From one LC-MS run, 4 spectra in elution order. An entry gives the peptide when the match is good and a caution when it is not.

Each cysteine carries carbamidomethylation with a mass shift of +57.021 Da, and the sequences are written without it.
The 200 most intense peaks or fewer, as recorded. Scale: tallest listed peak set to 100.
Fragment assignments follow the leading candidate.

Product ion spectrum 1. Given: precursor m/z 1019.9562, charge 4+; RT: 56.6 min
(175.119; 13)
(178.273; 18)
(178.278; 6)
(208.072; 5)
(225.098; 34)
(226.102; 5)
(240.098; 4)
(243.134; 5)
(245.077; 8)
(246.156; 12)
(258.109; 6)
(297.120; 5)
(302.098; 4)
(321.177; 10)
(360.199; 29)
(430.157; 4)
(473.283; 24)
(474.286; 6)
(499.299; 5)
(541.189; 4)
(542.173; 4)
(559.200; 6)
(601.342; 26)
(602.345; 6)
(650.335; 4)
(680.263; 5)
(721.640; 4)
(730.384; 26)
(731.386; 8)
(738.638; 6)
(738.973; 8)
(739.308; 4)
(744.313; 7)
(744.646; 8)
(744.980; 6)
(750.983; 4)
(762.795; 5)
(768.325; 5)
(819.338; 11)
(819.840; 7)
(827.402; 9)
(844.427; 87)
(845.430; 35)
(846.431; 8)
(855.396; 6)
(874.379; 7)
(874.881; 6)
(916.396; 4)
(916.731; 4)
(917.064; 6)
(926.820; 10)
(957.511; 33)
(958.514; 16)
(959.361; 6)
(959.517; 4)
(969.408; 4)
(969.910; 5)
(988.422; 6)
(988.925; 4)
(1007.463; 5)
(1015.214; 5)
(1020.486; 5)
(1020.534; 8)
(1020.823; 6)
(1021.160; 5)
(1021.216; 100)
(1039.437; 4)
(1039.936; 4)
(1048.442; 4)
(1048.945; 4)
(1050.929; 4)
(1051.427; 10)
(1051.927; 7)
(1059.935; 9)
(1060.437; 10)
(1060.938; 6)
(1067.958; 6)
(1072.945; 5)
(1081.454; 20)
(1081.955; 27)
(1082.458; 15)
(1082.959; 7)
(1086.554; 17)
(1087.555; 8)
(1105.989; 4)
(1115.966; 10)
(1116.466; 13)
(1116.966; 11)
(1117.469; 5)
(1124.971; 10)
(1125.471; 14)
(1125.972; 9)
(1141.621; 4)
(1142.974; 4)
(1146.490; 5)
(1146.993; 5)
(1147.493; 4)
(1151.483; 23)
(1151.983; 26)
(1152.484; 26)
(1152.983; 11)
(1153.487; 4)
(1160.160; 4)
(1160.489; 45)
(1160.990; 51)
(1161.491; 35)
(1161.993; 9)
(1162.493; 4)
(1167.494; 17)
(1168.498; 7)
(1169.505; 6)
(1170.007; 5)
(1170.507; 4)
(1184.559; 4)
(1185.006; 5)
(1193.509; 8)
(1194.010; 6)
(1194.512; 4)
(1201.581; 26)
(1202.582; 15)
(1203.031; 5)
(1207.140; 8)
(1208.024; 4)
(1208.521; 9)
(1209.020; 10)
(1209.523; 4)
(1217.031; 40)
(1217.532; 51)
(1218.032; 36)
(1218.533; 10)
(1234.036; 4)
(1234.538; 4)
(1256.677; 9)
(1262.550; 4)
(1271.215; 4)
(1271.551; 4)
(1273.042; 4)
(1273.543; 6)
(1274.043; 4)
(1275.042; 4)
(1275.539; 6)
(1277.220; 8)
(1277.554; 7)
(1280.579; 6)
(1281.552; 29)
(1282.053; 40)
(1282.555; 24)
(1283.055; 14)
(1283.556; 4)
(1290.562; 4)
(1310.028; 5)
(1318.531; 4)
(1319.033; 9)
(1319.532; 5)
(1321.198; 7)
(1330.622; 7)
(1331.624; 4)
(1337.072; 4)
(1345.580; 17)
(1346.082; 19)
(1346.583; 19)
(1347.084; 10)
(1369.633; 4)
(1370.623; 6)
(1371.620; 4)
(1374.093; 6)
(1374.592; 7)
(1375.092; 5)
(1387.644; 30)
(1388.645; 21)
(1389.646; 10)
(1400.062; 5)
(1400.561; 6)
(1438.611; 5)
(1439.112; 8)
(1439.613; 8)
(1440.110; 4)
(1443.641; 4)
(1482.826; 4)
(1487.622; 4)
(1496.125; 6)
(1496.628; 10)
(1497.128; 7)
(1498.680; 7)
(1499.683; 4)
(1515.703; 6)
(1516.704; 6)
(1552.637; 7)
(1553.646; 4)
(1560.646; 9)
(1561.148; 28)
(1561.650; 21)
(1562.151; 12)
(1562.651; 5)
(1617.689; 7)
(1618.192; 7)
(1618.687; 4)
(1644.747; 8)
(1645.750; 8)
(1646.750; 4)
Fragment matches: none made
Candidates: none found

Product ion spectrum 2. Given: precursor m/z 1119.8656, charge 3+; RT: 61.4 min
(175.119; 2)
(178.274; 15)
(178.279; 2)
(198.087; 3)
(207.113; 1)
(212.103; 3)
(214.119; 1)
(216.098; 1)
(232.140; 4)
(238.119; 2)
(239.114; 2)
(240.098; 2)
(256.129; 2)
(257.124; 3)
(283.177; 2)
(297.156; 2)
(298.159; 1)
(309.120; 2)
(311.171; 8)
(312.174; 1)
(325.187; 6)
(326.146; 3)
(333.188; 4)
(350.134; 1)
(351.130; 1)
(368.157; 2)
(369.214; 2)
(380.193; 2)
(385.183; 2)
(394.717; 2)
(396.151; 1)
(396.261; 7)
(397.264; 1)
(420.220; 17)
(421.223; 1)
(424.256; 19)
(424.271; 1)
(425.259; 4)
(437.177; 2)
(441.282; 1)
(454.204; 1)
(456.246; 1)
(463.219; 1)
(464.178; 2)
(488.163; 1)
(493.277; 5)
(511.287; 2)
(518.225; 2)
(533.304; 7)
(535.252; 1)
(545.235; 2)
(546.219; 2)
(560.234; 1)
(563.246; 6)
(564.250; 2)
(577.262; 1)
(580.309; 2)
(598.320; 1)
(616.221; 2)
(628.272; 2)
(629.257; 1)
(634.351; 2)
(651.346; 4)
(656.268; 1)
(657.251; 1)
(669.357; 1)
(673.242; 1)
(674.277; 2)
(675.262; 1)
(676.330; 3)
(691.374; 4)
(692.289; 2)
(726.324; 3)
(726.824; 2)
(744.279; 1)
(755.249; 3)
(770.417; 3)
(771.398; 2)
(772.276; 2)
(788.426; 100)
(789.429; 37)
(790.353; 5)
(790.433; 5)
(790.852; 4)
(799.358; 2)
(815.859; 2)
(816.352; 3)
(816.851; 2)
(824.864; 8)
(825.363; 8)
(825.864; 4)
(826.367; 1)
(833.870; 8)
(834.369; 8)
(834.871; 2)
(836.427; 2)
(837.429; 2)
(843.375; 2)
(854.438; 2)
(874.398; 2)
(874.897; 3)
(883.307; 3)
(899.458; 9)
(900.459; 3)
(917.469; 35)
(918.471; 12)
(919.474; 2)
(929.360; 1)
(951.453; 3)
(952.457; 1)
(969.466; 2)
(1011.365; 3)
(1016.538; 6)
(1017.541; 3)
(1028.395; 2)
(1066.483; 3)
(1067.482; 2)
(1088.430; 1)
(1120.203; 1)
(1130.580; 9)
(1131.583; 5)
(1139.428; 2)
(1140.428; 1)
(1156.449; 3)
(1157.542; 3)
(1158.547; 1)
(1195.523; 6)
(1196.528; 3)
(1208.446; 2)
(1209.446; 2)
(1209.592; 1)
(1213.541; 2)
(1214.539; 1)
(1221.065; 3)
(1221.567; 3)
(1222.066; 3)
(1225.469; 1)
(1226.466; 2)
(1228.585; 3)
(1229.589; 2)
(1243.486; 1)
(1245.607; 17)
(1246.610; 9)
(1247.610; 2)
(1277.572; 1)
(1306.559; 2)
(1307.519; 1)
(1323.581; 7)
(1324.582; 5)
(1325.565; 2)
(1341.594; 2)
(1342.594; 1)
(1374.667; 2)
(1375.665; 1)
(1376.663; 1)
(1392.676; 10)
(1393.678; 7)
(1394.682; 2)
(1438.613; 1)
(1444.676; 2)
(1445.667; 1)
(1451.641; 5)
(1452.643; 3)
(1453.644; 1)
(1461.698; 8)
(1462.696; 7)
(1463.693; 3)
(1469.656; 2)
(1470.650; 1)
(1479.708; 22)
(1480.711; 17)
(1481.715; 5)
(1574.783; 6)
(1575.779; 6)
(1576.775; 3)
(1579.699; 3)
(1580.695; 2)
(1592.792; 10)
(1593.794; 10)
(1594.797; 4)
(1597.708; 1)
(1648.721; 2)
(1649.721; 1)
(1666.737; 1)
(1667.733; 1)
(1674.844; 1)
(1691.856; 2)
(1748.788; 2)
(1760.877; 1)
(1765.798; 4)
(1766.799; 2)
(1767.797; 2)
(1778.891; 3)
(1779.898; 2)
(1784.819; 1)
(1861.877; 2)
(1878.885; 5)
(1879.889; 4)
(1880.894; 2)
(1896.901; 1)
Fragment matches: none made
Candidates: no peptide assigned

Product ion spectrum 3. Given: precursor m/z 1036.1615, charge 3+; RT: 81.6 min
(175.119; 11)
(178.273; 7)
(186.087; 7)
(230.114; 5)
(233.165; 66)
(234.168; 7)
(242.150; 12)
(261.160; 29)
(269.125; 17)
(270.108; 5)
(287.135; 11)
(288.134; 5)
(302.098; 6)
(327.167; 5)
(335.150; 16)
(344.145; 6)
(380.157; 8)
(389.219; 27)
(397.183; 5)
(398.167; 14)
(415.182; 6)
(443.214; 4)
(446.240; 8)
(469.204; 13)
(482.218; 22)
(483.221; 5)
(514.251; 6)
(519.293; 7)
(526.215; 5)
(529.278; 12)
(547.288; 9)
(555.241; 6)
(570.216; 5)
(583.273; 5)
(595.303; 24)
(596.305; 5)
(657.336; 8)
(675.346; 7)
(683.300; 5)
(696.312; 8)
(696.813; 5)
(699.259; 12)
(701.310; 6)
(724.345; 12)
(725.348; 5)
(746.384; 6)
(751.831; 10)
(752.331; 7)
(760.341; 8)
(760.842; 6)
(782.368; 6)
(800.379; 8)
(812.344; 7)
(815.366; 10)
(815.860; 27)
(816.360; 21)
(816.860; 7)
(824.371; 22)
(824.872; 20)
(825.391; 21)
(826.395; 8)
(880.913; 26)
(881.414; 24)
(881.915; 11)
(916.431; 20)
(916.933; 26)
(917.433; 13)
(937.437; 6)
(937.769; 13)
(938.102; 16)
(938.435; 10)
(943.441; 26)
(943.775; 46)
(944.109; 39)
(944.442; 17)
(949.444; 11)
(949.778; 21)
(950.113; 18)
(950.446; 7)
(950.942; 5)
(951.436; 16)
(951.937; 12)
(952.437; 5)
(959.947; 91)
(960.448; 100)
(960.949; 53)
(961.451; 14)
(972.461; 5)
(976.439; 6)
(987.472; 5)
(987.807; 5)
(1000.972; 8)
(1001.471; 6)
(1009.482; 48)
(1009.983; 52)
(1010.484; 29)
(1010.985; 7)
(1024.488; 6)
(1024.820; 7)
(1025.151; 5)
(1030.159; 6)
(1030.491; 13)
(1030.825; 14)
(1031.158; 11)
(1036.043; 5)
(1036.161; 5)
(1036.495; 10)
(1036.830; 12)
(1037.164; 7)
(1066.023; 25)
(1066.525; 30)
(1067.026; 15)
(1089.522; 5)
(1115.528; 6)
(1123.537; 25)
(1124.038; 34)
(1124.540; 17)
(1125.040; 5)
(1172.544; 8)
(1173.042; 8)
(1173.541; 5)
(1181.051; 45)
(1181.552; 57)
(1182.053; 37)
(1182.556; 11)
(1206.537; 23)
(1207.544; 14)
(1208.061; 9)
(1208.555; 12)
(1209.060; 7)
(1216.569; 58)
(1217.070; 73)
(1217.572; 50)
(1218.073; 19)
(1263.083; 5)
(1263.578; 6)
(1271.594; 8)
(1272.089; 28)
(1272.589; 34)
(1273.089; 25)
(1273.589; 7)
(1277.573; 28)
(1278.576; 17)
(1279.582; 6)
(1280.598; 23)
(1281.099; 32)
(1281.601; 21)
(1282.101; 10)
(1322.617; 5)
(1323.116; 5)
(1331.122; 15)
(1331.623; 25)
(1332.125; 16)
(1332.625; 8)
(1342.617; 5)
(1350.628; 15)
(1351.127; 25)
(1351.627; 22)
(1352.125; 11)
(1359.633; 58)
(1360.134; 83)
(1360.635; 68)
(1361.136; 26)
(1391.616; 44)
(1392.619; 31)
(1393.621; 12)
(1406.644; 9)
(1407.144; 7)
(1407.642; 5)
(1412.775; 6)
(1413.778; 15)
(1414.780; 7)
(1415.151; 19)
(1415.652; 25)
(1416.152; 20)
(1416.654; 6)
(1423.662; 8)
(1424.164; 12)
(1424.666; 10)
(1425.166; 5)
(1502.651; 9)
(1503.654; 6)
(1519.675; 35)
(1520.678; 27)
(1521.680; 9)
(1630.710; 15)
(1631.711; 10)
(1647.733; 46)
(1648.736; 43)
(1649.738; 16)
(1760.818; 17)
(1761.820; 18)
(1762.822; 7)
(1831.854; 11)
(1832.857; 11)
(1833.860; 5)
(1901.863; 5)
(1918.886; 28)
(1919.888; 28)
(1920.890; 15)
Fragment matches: {"175.119": "y1 +R", "335.150": "y2 +C", "482.218": "y3 +F", "595.303": "y4 +L", "724.345": "y5 +E", "825.391": "y6 +T", "972.461": "y7 +F", "1206.537": "y9 +N[Ammonia-loss]H", "1277.573": "y10 +A", "1391.616": "y11 +N", "696.312": "y11++", "1519.675": "y12 +Q", "760.341": "y12++", "1647.733": "y13 +Q", "824.371": "y13++", "1760.818": "y14 +I", "880.913": "y14++", "1831.854": "y15 +A", "916.431": "y15++", "1918.886": "y16 +S", "959.947": "y16++", "1009.482": "y17++ +V", "1066.023": "y18++ +L", "1123.537": "y19++ +D", "1181.051": "y20++ +D", "1216.569": "y21++ +A", "1280.598": "y22++ +Q", "1331.122": "y23++ +T", "1359.633": "y24++ +G", "1423.662": "y25++ +Q", "949.444": "y25+++", "261.160": "b2 +FL", "389.219": "b3 +Q", "446.240": "b4 +G", "547.288": "b5 +T", "675.346": "b6 +Q", "746.384": "b7 +A", "976.439": "b9 +DD", "1089.522": "b10 +L", "1502.651": "y12-NH3", "751.831": "y12-NH3++", "1630.710": "y13-NH3", "815.366": "y13-H2O++", "815.860": "y13-NH3++", "1901.863": "y16-NH3", "951.436": "y16-NH3++", "1000.972": "y17-NH3++", "1172.544": "y20-NH3++", "1208.061": "y21-NH3++", "1271.594": "y22-H2O++", "1272.089": "y22-NH3++", "1322.617": "y23-NH3++", "1350.628": "y24-H2O++", "1415.151": "y25-NH3++", "529.278": "b5-H2O", "657.336": "b6-H2O", "233.165": "a2", "519.293": "a5", "1030.159": "p-H2O+++", "1030.491": "p-NH3+++", "1036.161": "p+++", "186.087": "QG internal", "230.114": "TQ internal", "242.150": "LQ internal", "269.125": "QGT-H2O internal", "287.135": "QGT internal", "302.098": "ADD internal", "344.145": "DDL internal", "415.182": "ADDL internal", "443.214": "DDLV internal", "234.168": "a2 M+1", "483.221": "y3 M+1", "596.305": "y4 M+1", "696.813": "y11++ M+1", "725.348": "y5 M+1", "752.331": "y12-NH3++ M+1", "760.842": "y12++ M+1", "816.360": "y13-NH3++ M+1", "816.860": "y13-NH3++ M+2", "824.872": "y13++ M+1", "826.395": "y6 M+1", "881.414": "y14++ M+1", "881.915": "y14++ M+2", "916.933": "y15++ M+1", "917.433": "y15++ M+2", "949.778": "y25+++ M+1", "950.113": "y25+++ M+2", "950.446": "y25+++ M+3", "951.937": "y16-NH3++ M+1", "952.437": "y16-NH3++ M+2", "960.448": "y16++ M+1", "960.949": "y16++ M+2", "961.451": "y16++ M+3", "1001.471": "y17-NH3++ M+1", "1009.983": "y17++ M+1", "1010.484": "y17++ M+2", "1010.985": "y17++ M+3", "1030.825": "p-NH3+++ M+1", "1031.158": "p-NH3+++ M+2", "1036.495": "p+++ M+1", "1036.830": "p+++ M+2", "1037.164": "p+++ M+3", "1066.525": "y18++ M+1", "1067.026": "y18++ M+2", "1124.038": "y19++ M+1", "1124.540": "y19++ M+2", "1125.040": "y19++ M+3", "1173.042": "y20-NH3++ M+1", "1173.541": "y20-NH3++ M+2", "1181.552": "y20++ M+1", "1182.053": "y20++ M+2", "1182.556": "y20++ M+3", "1207.544": "y9 M+1", "1208.555": "y21-NH3++ M+1", "1209.060": "y21-NH3++ M+2", "1217.070": "y21++ M+1", "1217.572": "y21++ M+2", "1218.073": "y21++ M+3", "1272.589": "y22-NH3++ M+1", "1273.089": "y22-NH3++ M+2", "1273.589": "y22-NH3++ M+3", "1278.576": "y10 M+1", "1279.582": "y10 M+2", "1281.099": "y22++ M+1", "1281.601": "y22++ M+2", "1282.101": "y22++ M+3", "1323.116": "y23-NH3++ M+1", "1331.623": "y23++ M+1", "1332.125": "y23++ M+2", "1332.625": "y23++ M+3", "1351.127": "y24-H2O++ M+1", "1351.627": "y24-H2O++ M+2", "1352.125": "y24-H2O++ M+3", "1360.134": "y24++ M+1", "1360.635": "y24++ M+2", "1361.136": "y24++ M+3", "1392.619": "y11 M+1", "1393.621": "y11 M+2", "1415.652": "y25-NH3++ M+1", "1416.152": "y25-NH3++ M+2", "1416.654": "y25-NH3++ M+3", "1424.164": "y25++ M+1", "1424.666": "y25++ M+2", "1425.166": "y25++ M+3", "1503.654": "y12-NH3 M+1", "1520.678": "y12 M+1", "1521.680": "y12 M+2", "1631.711": "y13-NH3 M+1", "1648.736": "y13 M+1", "1649.738": "y13 M+2", "1761.820": "y14 M+1", "1762.822": "y14 M+2", "1832.857": "y15 M+1", "1833.860": "y15 M+2", "1919.888": "y16 M+1", "1920.890": "y16 M+2"}
Candidates: {"FLQGTQADDLVSAIQQNAN[Ammonia-loss]HFTELFCR": "70%"}

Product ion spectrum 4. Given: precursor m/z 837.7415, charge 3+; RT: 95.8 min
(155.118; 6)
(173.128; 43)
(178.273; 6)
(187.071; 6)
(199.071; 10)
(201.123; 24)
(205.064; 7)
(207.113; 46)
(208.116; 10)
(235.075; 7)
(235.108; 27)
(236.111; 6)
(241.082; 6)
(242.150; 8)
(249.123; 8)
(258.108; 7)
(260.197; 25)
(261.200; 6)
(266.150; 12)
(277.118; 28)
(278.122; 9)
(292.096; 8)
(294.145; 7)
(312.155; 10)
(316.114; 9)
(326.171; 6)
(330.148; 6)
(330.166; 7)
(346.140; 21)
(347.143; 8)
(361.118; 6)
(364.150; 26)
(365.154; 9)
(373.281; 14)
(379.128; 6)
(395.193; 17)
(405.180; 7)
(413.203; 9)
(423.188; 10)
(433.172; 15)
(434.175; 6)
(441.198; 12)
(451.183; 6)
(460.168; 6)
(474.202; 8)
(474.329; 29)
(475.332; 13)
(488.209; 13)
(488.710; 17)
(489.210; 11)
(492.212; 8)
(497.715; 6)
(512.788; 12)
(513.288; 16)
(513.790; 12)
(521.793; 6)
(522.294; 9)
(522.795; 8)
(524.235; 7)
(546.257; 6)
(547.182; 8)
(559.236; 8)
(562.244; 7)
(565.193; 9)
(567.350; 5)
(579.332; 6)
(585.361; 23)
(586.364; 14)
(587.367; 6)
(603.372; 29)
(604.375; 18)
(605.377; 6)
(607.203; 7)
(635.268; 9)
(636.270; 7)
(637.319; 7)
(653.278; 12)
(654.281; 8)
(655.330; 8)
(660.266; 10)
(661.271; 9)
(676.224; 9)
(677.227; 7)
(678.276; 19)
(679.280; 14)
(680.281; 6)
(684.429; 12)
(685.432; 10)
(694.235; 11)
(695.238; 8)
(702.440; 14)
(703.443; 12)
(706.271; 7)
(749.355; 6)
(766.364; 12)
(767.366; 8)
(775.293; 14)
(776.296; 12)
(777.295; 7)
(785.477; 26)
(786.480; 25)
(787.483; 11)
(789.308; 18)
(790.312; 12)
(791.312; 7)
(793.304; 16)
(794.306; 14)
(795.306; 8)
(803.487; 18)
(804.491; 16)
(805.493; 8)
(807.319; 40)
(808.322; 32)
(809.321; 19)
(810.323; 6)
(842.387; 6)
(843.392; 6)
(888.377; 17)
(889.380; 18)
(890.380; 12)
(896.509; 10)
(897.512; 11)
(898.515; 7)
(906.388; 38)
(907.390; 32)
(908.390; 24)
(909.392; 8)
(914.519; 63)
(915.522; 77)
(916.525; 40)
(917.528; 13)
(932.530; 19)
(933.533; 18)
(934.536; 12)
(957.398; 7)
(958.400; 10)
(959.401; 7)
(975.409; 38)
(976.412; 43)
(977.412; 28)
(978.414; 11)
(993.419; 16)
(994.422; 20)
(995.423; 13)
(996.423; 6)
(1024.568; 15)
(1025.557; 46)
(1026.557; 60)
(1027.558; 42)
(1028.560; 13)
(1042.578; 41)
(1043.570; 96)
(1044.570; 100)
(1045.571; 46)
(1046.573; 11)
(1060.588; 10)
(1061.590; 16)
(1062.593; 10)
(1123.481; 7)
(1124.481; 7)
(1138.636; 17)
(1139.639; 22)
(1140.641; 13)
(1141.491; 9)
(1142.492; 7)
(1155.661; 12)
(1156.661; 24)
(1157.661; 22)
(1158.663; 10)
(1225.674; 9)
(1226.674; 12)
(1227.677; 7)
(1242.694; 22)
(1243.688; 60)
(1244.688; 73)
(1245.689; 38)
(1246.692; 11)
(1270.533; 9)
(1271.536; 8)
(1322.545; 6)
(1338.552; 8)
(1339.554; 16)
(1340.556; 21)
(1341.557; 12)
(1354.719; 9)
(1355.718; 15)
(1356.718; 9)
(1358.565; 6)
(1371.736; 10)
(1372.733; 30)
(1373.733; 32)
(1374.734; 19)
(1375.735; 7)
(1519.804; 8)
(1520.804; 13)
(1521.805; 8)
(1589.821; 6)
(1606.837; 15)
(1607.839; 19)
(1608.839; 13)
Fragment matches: none made
Candidates: unassigned

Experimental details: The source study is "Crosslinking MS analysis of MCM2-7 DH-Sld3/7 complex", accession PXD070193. The specimen is from Saccharomyces cerevisiae. Sample conditions: run type: fraction series; material: purified MCM2-7 double hexamer-Sld3/Sld7 protein complex; treatment: BS3 crosslinking; dose: 5 mM BS3; extract: tryptic peptides, size exclusion enriched crosslinked peptides; fraction: SEC fraction 7. For digestion, trypsin was used. Which instrument? Orbitrap Fusion Lumos.